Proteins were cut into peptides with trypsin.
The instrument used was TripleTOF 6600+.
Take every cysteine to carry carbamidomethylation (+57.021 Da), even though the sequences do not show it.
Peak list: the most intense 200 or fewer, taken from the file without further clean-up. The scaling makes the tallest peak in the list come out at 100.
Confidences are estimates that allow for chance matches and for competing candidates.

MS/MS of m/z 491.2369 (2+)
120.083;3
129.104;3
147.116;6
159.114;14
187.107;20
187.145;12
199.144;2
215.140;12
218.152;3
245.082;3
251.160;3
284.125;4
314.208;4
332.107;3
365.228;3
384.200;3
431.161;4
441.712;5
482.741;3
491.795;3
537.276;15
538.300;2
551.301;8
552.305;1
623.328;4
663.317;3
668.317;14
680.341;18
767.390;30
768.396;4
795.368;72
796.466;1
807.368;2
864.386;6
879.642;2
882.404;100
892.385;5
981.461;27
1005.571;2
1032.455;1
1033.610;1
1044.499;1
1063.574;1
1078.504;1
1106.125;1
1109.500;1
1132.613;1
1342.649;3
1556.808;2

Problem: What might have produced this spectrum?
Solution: VSDEWFAK (confidence 99%)

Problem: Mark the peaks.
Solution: 120.083 [immonium F] | 129.104 [y_1-H2O+] | 147.116 [y_1+] | 159.114 [a_2+] | 187.107 [b_2+] | 218.152 [y_2+] | 284.125 [b_3-H2O+] | 441.712 [y_7++] | 551.301 [y_4+] | 552.305 [y_4+ isotope] | 663.317 [y_5-NH3+] | 680.341 [y_5+] | 795.368 [y_6+] | 864.386 [y_7-H2O+] | 882.404 [y_7+]

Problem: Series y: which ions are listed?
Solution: y1, y2, y4, y5, y6 and y7.